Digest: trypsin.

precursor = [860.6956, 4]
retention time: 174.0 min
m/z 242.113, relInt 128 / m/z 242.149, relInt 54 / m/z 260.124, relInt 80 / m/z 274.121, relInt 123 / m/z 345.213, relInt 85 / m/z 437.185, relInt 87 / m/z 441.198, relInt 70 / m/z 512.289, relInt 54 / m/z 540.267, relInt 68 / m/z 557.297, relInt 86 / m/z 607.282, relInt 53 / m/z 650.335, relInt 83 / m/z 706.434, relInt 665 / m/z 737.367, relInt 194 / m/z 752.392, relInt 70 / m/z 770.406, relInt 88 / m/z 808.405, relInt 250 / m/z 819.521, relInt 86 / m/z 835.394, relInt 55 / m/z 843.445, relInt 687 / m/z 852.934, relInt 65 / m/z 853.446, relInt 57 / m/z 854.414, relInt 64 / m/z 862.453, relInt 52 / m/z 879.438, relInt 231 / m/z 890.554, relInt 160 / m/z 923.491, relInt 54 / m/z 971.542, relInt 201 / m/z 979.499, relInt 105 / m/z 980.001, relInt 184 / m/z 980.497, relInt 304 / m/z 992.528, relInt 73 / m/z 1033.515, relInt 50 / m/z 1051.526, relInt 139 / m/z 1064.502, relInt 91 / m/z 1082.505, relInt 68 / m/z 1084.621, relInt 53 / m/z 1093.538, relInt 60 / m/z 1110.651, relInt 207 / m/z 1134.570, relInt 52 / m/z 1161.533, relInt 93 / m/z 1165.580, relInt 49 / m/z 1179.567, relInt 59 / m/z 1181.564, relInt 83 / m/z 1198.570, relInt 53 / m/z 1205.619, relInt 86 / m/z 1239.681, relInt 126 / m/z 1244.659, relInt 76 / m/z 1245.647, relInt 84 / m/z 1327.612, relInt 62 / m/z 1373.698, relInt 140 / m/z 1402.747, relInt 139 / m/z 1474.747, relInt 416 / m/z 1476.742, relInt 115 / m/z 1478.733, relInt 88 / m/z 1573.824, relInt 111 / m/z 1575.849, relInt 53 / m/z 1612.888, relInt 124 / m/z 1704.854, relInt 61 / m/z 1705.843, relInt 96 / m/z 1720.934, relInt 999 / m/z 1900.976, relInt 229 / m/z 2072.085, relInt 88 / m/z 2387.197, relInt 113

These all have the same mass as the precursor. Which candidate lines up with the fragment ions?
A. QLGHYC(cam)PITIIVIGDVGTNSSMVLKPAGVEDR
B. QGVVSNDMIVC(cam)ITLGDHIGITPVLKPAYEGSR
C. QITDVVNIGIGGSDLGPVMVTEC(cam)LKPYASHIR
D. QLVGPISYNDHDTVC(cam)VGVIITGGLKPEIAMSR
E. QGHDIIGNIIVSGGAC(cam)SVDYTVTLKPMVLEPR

The answer is C. Ion types: b and y; matched: 2 for A, 0 for B, 19 for C, 1 for D and 2 for E.

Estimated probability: 0.99
Ions assigned:
- y7, 843.445
- y12, 1474.747
- y17^2+ iso2, 980.497
- y16, 1900.976
- y8, 971.542
- y17^2+ iso1, 980.001
- y11, 1373.698
- b30^3+, 1051.526
- y22, 2387.197
- y13, 1573.824
- y17^2+, 979.499
- y14 iso1, 1705.843
- b7, 770.406
- b5, 557.297
- y10, 1244.659
- b4-NH3, 441.198
- b7-H2O, 752.392
- b5-NH3, 540.267
- y14^2+, 852.934
- y14, 1704.854
- y19^2+, 1093.538
- b2, 242.149
- b9-NH3, 923.491
- y4, 512.289
- y9, 1084.621
- y21^2+, 1165.580